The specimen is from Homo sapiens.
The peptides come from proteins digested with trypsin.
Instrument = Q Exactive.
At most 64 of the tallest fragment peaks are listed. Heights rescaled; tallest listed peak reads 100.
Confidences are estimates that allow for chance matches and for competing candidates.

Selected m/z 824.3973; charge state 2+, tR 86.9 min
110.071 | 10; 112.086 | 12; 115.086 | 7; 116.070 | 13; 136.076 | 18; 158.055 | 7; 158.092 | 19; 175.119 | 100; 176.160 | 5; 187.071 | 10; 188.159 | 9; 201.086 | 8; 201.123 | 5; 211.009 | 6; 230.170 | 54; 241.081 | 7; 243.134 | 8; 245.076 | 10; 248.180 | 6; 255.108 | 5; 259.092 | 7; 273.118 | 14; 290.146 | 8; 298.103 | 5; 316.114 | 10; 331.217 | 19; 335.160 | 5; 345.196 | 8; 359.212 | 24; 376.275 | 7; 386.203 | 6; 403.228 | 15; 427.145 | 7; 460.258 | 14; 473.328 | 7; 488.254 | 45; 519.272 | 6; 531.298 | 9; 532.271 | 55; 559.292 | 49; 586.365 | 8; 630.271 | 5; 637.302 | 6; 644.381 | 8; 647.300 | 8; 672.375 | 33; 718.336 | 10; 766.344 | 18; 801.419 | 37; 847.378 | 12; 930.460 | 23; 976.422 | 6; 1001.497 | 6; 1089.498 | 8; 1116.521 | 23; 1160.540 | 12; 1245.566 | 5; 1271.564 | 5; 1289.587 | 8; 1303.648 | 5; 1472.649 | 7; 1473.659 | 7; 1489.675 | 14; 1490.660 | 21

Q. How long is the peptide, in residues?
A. It contains 12 residues.

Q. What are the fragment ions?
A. y1 +R at 175.119; y2 +D at 290.146; y3 +L at 403.228; y4 +E at 532.271; y5 +D at 647.300; y6 +A at 718.336; y7 +E at 847.378; y8 +E at 976.422; y9 +L at 1089.498; y10 +A at 1160.540; y11 +E at 1289.587; b1 +(+229.16)-E at 359.212; b2 +E at 488.254; b3 +A at 559.292; b4 +L at 672.375; b5 +E at 801.419; b6 +E at 930.460; b7 +A at 1001.497; b8 +D at 1116.521; b9 +E at 1245.566; y1-NH3 at 158.092; y2-NH3 at 273.118; y3-NH3 at 386.203; y5-NH3 at 630.271; y11-H2O at 1271.564; a1 at 331.217; a2 at 460.258; a3 at 531.298; a4 at 644.381; int(AD) at 187.071; int(EA) at 201.086; int(EE-H2O) at 241.081; int(LE) at 243.134; int(DE) at 245.076; int(EE) at 259.092; int(EAD-H2O) at 298.103; int(EAD) at 316.114; imm. R-NH3 at 112.086; whole tag at 230.170

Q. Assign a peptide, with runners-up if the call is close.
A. (+229.16)-EEALEEADELDR [99%]